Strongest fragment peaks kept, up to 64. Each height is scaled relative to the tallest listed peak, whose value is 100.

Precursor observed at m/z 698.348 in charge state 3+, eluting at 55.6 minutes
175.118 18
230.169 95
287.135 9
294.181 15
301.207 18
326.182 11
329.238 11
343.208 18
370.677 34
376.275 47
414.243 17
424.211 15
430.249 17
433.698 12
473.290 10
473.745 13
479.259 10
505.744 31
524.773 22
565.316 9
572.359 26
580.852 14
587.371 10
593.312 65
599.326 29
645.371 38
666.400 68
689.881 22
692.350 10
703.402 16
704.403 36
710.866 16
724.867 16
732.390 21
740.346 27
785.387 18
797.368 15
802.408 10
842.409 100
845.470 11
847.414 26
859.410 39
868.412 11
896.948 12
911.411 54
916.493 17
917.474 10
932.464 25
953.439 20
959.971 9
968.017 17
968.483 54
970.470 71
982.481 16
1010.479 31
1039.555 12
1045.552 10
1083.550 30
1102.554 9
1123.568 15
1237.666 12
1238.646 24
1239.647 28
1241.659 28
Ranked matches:
#1 (tmt)-EAYM(ox)GNVLQGGEGQAPAR, probability 98%
Calculated mass: 2092.0210 Da; Intensity explained: 44%; Bonds covered: 13 of 17; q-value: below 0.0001; Protein: Acetyl-CoA acetyltransferase, mitochondrial (ACAT1, A0ABI7XE45); Protein positions: 88-105; Order not fixed by the main ion series: E1-A2, G11-E12, G13-Q14, P16-A17
Identified fragments:
y9: 842.41
intact tag: 230.17
y10: 970.47
b3: 593.31
b6: 911.41
b7: 1010.48
y11: 1083.55
y6: 599.33
b4: 740.35
b6-64: 847.41
y10-17: 953.44
y1: 175.12
y3: 343.21
y8: 785.39
y4: 414.24
b2: 430.25
a7: 982.48
b8: 1123.57
b5: 797.37
y3-17: 326.18
a3: 565.32
Probably co-isolated: (tmt)-AC(cam)ALSIAESC(cam)RPGDK(tmt) (3+), giving y1 376.28, y4 645.37, b5 732.39, b6 845.47, b8 1045.55

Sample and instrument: Sample origin: Felis catus. Recorded for this sample: material: kidney cortex. The proteins underwent trypsin digestion. These spectra were measured on Orbitrap Fusion Lumos.